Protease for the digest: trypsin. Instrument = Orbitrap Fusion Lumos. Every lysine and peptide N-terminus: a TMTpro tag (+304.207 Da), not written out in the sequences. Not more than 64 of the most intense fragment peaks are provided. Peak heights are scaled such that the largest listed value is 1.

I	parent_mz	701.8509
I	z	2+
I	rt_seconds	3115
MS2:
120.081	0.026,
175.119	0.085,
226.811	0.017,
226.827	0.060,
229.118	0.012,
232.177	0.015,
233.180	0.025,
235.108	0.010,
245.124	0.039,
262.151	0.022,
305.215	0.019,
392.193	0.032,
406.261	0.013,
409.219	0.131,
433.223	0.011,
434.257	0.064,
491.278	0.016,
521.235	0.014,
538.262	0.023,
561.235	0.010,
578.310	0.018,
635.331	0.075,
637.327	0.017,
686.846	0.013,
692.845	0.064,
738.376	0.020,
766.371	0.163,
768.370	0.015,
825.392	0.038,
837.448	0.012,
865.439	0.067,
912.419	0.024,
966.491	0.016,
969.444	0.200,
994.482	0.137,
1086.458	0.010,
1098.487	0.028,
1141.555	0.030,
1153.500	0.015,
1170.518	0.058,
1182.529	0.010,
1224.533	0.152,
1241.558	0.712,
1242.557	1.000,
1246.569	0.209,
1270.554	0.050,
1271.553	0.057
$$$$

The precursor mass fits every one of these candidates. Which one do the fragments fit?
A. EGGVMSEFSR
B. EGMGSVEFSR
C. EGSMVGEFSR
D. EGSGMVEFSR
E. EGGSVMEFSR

D; EGSGMVEFSR. Matched b and y ions per candidate: 11 for A, 13 for B, 13 for C, 17 for D and 13 for E.

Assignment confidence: 99%
Assigned peaks:
ion	m/z
immonium F	120.081
y1	175.119
y2-NH3	245.124
y2	262.151
whole tag	305.215
y3-NH3	392.193
a1	406.261
y3	409.219
b1	434.257
b2	491.278
y4-NH3	521.235
y4	538.262
b3	578.310
b4	635.331
y5	637.327
prec-H2O^2	692.845
a5	738.376
b5	766.371
y6	768.370
y7	825.392
a6	837.448
b6	865.439
y8	912.419
a7	966.491
y9	969.444
b7	994.482
b8	1141.555